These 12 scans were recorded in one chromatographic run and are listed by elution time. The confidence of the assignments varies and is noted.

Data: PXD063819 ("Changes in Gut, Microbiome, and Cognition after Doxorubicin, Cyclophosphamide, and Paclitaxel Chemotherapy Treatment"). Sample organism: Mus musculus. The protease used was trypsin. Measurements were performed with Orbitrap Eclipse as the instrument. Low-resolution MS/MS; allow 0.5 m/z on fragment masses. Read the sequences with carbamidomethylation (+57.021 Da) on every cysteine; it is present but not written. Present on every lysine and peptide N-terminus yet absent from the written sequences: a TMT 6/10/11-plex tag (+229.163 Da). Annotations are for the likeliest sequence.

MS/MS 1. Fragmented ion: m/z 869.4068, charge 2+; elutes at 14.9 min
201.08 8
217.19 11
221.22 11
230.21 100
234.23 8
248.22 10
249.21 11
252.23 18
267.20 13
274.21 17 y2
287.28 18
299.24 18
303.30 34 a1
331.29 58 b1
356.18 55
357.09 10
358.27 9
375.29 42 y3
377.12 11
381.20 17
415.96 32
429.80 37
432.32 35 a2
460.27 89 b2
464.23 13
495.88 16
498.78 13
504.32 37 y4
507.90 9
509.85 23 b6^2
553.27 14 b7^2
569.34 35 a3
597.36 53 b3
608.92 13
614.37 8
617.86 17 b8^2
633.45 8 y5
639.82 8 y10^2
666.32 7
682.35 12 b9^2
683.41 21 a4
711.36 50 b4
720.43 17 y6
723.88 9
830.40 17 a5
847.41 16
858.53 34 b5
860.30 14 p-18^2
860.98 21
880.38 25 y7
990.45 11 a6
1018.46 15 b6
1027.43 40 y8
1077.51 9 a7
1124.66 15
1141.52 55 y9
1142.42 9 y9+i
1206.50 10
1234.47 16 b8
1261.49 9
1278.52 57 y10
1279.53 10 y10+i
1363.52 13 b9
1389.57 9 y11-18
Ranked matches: {"TEHNFCSEETVR": "99%"}

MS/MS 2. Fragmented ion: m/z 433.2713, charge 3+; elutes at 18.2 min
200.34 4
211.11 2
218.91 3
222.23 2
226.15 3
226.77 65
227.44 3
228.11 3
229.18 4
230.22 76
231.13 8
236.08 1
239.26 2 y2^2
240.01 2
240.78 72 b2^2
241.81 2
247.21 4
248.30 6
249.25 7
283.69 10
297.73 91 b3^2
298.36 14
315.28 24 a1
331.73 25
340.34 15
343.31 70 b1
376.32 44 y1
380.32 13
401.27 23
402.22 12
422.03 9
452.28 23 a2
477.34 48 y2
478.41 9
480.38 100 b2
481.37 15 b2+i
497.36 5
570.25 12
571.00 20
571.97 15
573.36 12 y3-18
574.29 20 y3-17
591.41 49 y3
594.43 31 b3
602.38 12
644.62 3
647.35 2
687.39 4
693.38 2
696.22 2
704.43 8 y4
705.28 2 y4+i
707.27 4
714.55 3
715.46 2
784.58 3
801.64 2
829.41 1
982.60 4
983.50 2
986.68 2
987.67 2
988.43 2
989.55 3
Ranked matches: {"LHNLNTK": "99%"}

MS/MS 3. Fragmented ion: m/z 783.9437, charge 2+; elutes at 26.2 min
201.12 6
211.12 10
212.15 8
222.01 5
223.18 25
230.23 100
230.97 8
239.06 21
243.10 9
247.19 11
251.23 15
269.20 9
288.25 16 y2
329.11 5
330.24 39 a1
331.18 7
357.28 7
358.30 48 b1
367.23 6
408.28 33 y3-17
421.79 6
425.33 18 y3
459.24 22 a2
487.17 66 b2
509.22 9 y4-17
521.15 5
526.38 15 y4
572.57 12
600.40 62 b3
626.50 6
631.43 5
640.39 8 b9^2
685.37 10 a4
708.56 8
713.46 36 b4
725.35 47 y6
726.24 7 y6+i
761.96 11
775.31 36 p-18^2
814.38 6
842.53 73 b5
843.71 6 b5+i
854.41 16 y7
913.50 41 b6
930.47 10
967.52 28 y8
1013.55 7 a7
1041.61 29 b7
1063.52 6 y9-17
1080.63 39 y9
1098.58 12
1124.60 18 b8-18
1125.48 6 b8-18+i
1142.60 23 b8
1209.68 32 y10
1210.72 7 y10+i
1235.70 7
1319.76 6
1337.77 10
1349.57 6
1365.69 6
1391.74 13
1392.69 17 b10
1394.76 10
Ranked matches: {"QELLEAQTHIR": "99%"}

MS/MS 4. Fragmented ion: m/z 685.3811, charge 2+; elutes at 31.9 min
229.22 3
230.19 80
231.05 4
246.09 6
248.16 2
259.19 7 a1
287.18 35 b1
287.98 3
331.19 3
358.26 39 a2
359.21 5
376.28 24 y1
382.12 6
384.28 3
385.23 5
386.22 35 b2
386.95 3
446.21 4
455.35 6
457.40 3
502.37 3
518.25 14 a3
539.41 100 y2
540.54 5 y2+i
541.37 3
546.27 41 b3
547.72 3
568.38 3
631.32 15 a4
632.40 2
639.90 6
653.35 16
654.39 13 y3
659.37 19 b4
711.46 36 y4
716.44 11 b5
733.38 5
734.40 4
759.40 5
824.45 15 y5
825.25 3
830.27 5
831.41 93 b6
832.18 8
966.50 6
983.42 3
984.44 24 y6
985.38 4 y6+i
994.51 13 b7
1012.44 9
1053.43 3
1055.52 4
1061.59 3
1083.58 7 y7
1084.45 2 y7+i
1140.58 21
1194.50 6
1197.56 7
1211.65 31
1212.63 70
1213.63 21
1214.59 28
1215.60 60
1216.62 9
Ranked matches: {"GVCLGDYK": "99%"}

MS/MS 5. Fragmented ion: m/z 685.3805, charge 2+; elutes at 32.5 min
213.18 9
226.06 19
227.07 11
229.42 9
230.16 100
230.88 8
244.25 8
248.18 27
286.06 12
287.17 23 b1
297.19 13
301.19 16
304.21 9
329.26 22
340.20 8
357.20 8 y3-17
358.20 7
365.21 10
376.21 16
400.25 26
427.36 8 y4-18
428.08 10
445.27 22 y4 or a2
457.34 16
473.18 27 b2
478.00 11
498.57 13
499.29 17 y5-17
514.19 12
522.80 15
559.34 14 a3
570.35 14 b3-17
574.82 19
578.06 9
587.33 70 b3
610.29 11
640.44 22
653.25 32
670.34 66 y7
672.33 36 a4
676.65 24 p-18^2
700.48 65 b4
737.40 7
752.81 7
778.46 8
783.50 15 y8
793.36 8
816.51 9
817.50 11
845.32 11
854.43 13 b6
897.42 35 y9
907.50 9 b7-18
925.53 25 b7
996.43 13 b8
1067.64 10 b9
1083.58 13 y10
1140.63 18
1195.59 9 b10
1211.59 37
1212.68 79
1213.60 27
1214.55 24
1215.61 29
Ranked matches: {"GWNLPGAAAQR": "99%"}

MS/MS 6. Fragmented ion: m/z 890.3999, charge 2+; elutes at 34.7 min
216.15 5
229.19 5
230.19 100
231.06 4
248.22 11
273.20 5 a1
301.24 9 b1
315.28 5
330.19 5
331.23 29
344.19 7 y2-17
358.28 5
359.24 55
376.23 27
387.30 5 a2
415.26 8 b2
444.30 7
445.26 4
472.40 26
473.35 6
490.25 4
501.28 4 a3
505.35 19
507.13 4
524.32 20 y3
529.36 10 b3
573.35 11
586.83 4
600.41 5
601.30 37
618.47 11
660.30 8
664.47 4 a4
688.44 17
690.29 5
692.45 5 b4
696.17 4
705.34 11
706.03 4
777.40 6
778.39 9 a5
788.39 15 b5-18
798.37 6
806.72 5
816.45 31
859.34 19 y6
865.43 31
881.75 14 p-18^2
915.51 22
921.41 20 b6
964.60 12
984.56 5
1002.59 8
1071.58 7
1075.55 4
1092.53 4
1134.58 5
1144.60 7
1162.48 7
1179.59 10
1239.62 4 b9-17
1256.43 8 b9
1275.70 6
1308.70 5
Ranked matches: {"ANNYNDYGDYWR": "99%"}

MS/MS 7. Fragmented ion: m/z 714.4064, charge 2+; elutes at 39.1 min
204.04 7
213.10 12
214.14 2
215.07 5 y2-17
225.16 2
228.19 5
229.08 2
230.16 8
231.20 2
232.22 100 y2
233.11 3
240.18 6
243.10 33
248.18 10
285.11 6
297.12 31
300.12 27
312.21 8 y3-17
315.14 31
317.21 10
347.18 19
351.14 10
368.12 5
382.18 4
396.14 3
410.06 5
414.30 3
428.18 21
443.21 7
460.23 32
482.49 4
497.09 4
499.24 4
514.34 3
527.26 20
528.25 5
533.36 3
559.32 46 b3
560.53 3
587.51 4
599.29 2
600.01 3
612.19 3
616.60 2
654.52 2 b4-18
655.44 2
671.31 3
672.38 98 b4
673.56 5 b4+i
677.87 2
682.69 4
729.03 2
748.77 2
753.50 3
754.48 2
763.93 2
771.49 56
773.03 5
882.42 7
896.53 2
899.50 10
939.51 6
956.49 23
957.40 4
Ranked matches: {"EVTIEGLQPGR": "40%"}

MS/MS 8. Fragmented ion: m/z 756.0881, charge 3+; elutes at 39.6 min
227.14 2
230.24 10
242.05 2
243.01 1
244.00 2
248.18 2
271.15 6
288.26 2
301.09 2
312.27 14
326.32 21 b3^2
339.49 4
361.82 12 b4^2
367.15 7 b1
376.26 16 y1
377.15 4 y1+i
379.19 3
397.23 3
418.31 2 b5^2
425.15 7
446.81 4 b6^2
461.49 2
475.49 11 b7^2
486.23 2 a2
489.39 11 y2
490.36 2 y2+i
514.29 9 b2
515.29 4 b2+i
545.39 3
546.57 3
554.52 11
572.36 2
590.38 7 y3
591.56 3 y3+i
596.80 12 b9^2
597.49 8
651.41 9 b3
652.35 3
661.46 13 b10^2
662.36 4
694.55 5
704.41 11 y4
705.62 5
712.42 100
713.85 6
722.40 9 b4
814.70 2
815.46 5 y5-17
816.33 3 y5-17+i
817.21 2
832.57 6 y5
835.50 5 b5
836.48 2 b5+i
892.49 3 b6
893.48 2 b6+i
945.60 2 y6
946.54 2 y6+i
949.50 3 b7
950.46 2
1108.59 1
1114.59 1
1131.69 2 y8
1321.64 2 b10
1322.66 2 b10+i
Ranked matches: {"HFHALGGWGELQNTIK": "99%"}

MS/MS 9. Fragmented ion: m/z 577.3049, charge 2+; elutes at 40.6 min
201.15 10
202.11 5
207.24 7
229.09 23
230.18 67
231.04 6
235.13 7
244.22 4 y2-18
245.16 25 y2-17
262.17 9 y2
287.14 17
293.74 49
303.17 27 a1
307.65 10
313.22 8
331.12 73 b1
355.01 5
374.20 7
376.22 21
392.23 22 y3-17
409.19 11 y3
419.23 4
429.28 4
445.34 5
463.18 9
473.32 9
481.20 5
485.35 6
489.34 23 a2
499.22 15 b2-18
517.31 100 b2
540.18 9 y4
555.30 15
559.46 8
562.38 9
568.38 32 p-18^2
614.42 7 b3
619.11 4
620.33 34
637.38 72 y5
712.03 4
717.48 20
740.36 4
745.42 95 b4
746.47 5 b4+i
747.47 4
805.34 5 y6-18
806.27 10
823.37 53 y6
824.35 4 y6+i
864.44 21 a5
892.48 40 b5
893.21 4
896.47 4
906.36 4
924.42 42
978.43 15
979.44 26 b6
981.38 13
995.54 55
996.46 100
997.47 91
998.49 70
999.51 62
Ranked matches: {"TWPMFSR": "99%"}

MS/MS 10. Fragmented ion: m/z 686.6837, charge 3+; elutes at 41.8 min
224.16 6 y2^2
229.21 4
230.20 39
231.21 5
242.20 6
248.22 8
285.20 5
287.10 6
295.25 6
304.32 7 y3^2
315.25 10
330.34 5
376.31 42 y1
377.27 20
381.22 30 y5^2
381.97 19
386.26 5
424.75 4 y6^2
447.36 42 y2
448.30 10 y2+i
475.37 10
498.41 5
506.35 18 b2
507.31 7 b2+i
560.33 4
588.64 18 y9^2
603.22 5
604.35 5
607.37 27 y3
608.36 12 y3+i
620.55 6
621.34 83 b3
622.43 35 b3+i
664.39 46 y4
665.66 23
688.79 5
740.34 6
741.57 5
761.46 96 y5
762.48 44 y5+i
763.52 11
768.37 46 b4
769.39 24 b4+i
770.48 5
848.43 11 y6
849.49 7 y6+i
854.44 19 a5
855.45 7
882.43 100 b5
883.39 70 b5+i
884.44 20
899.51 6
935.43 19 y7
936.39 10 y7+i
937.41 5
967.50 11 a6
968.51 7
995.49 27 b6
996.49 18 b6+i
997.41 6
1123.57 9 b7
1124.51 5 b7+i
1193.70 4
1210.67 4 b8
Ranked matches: {"FEDFNLQSSPGCAK": "99%"}

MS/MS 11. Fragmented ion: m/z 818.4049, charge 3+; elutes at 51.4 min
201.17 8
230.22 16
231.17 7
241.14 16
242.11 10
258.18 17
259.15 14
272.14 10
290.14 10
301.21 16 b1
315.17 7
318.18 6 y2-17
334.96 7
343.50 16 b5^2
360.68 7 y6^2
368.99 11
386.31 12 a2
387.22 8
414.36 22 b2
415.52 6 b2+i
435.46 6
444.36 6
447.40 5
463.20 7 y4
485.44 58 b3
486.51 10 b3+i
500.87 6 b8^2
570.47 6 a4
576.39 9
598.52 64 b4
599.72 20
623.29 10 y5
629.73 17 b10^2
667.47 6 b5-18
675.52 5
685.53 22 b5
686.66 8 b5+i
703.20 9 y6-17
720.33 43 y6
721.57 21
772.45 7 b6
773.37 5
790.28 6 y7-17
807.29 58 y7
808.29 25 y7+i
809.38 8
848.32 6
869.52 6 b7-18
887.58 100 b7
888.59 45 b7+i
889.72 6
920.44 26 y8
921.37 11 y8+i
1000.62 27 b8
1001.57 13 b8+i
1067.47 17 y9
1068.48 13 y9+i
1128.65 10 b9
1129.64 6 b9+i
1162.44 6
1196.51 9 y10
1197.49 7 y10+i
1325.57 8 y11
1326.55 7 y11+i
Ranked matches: {"AIAISSDLQEEFISPCGACR": "99%"}

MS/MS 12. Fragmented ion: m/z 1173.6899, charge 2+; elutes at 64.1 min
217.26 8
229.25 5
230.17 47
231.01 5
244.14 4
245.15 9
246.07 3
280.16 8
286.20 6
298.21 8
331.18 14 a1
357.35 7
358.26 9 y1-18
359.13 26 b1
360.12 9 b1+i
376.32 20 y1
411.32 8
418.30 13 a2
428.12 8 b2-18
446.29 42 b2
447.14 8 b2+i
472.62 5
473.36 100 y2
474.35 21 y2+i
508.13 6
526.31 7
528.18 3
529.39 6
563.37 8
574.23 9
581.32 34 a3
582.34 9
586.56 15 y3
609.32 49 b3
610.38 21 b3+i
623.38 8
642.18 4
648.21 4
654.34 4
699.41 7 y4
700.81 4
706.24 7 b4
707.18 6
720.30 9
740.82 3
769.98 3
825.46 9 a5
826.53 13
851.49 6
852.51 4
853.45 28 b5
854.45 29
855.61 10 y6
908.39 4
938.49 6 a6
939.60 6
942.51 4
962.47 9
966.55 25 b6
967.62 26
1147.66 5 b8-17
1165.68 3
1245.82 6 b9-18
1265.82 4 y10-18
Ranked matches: {"ESYPFLPTVIDGVLLPK": "99%"}